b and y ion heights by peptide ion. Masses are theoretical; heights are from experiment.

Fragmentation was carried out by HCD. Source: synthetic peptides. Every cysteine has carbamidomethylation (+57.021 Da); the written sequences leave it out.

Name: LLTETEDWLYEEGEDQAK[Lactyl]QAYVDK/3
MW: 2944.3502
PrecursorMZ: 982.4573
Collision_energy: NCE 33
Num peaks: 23
147.113 381 y1
227.175 388 b2
262.140 999 y2
328.223 107 b3
361.208 705 y3
457.266 78 b4
524.271 665 y4
558.313 61 b5
595.309 687 y5
619.307 61 y10(2+)
723.367 541 y6
802.383 181 b7
923.483 546 y7
988.462 321 b8
994.520 460 y8
1101.546 160 b9
1122.579 143 y9
1237.606 208 y10
1366.649 71 y11
1423.670 166 y12
1552.713 132 y13
1681.755 69 y14
1823.786 119 b15

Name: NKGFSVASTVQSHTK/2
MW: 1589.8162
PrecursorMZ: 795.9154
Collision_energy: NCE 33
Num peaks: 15
147.113 163 y1
248.160 105 y2
385.219 136 y3
472.251 325 y4
529.285 91 y10(2+)
572.801 26 y11(2+)
600.310 214 y5
646.336 55 y12(2+)
699.378 132 y6
800.426 203 y7
887.458 286 y8
1057.564 427 y10
1144.596 637 y11
1291.664 144 y12
1348.686 999 y13

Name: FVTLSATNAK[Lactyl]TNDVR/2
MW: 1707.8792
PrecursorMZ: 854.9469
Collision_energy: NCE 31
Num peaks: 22
175.119 411 y1
247.144 634 b2
274.187 709 y2
348.192 738 b3
461.276 35 b4
495.254 36 y8(2+)
548.308 55 b5
604.305 391 y5
624.813 51 y11(2+)
720.393 9 b7
767.891 104 b14(2+)
804.421 358 y6
834.436 23 b8
875.458 176 y7
905.473 9 b9
989.501 546 y8
1090.549 474 y9
1161.586 478 y10
1248.618 999 y11
1361.702 223 y12
1462.750 236 y13
1534.775 33 b14

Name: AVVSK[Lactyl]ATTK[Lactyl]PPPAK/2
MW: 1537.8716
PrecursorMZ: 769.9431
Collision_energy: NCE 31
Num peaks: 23
147.113 91 y1
171.113 269 b2
218.150 21 y2
270.181 91 b3
315.203 110 y3
357.213 35 b4
412.255 168 y4
509.308 999 y5
557.329 51 b5
564.319 15 b10(2+)
591.840 20 y10(2+)
628.366 37 b6
635.356 5 y11(2+)
709.424 84 y6
810.472 75 y7
830.462 6 b8
911.520 174 y8
982.557 261 y9
1030.578 7 b9
1127.631 15 b10
1182.673 62 y10
1269.705 123 y11
1368.773 8 y12

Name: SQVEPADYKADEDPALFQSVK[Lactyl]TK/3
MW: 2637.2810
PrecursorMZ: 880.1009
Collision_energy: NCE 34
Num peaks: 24
147.113 100 y1
216.098 999 b2
248.160 117 y2
315.166 274 b3
444.209 56 b4
448.277 206 y3
547.345 111 y4
595.843 27 y10(2+)
634.377 175 y5
762.436 130 y6
874.957 31 y15(2+)
890.389 50 b8
909.504 265 y7
1022.588 129 y8
1089.521 35 b10
1093.625 44 y9
1098.047 175 y19(2+)
1162.568 47 y20(2+)
1190.678 341 y10
1212.102 32 y21(2+)
1305.705 59 y11
1448.618 32 b13
1549.774 54 y13
1620.812 73 y14

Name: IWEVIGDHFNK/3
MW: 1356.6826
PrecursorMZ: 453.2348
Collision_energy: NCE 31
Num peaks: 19
147.113 548 y1
261.156 283 y2
273.145 245 y4(2+)
300.171 279 b2
359.169 34 y6(2+)
408.224 82 y3
415.711 284 y7(2+)
429.213 29 b3
465.246 110 y8(2+)
475.740 60 b8(2+)
528.282 82 b4
529.767 124 y9(2+)
545.283 194 y4
622.807 184 y10(2+)
660.310 123 y5
717.331 999 y6
830.416 519 y7
929.484 315 y8
1058.526 39 y9

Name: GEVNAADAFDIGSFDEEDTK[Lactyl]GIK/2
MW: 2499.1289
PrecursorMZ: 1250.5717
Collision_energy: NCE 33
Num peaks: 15
147.113 222 y1
187.071 373 b2
286.140 280 b3
317.218 334 y3
400.183 246 b4
471.220 277 b5
517.334 738 y4
618.382 647 y5
733.409 285 y6
991.494 532 y8
1106.521 349 y9
1397.643 999 y12
1510.727 527 y13
1625.754 313 y14
1843.860 287 y16

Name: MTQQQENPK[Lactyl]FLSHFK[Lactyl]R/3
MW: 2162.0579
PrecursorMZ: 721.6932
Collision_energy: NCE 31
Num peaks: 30
175.119 421 y1
233.095 211 b2
330.185 64 y4(2+)
361.154 46 b3
373.701 50 y5(2+)
375.235 234 y2
430.243 74 y6(2+)
489.213 63 b4
503.777 50 y7(2+)
522.303 281 y3
603.835 55 y8(2+)
617.271 37 b5
652.362 999 y9(2+)
659.362 245 y4
709.383 372 y10(2+)
746.314 43 b6
746.394 539 y5
773.904 292 y11(2+)
837.934 178 y12(2+)
859.478 270 y6
860.357 13 b7
901.963 201 y13(2+)
965.992 21 y14(2+)
1006.547 470 y7
1016.516 16 y15(2+)
1157.526 4 b9
1206.663 86 y8
1303.716 320 y9
1417.759 133 y10
1546.801 25 y11

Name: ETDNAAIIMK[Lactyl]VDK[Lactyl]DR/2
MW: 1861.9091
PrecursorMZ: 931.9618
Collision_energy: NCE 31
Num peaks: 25
175.119 222 y1
231.098 68 b2
290.146 83 y2
346.124 45 b3
460.167 23 b4
490.262 200 y3
531.205 215 b5
580.287 10 b10(2+)
602.242 193 b6
605.289 277 y4
687.334 47 b12(2+)
702.382 4 y11(2+)
704.357 291 y5
715.326 108 b7
828.410 11 b8
904.473 328 y6
959.450 18 b9
1035.514 683 y7
1148.598 999 y8
1159.566 12 b10
1261.682 455 y9
1332.719 445 y10
1403.756 60 y11
1517.799 23 y12
1632.826 1 y13

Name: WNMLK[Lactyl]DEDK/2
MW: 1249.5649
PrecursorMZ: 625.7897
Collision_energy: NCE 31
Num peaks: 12
147.113 999 y1
262.140 310 y2
301.130 479 b2
391.182 19 y3
506.209 374 y4
706.325 390 y5
745.370 19 b5
819.409 431 y6
950.450 581 y7
989.440 79 b7
1064.493 279 y8
1104.467 77 b8

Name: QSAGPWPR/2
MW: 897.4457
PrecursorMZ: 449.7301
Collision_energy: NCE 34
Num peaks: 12
175.119 368 y1
216.098 107 b2
272.172 999 y2
278.156 500 y4(2+)
287.135 34 b3
306.666 106 y5(2+)
342.185 12 y6(2+)
458.251 418 y3
555.304 791 y4
612.325 856 y5
683.362 995 y6
770.394 417 y7

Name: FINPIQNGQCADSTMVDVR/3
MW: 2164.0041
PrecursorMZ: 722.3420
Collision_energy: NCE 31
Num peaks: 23
175.119 999 y1
195.111 42 y3(2+)
261.160 360 b2
274.187 700 y2
375.203 380 b3
389.214 378 y3
472.255 163 b4
488.283 128 y4
497.237 45 y9(2+)
577.252 156 y10(2+)
585.340 151 b5
619.323 141 y5
641.282 17 y11(2+)
713.398 537 b6
720.371 579 y6
807.403 308 y7
827.441 12 b7
884.462 49 b8
922.430 536 y8
952.933 92 y17(2+)
993.467 470 y9
1153.498 217 y10
1243.589 46 b11